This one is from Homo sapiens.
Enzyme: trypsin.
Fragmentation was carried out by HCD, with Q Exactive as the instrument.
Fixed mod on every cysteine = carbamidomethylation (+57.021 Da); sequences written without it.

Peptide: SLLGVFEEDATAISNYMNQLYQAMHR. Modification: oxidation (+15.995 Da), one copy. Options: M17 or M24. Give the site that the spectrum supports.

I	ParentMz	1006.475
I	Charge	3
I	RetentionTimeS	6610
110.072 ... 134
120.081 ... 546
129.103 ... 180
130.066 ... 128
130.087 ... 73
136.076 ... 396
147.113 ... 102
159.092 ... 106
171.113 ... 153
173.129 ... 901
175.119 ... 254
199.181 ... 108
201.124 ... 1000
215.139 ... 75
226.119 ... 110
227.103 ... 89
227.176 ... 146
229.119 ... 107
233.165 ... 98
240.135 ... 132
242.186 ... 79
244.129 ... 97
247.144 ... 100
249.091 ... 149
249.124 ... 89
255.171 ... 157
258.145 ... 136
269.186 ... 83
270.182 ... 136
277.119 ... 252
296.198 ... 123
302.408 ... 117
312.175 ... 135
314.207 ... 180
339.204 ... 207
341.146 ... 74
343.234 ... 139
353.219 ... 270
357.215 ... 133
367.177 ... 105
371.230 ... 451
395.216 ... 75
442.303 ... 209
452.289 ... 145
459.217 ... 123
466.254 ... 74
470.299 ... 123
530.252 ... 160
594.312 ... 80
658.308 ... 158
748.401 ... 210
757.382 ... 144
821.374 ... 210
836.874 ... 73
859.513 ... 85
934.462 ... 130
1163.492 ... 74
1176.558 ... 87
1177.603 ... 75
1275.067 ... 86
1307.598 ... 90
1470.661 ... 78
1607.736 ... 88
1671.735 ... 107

The modification must be on M24, not on M17, to fit y4+ at 530.252, y5+ at 658.308 and y6+ at 821.374. The modification resides on M24; written in full, SLLGVFEEDATAISNYMNQLYQAM[Oxidation]HR.

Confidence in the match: 0.99
Peak labels:
Imm-H 110.072
Imm-F 120.081
Imm-Y 136.076
internal LG 171.113
a2+ 173.129
y1+ 175.119
internal LL-CO 199.181
b2+ 201.124
internal ATA-H2O 226.119
internal LL 227.176
internal ATA 244.129
internal VF 247.144
internal FE-CO 249.124
internal LGV 270.182
internal FE 277.119
b3-H2O+ 296.198
y2+ 312.175
b3+ 314.207
a4+ 343.234
b4-H2O+ 353.219
internal ATAI 357.215
b4+ 371.230
y3-CH4SO+ 395.216
a5+ 442.303
b5-H2O+ 452.289
y3+ 459.217
y4-CH4SO+ 466.254
b5+ 470.299
y4+ 530.252
y5-CH4SO+ 594.312
y5+ 658.308
y6+ 821.374
y7+ 934.462
y9+ 1176.558
y10+ 1307.598
y11+ 1470.661
y13-CH4SO+ 1607.736
y13+ 1671.735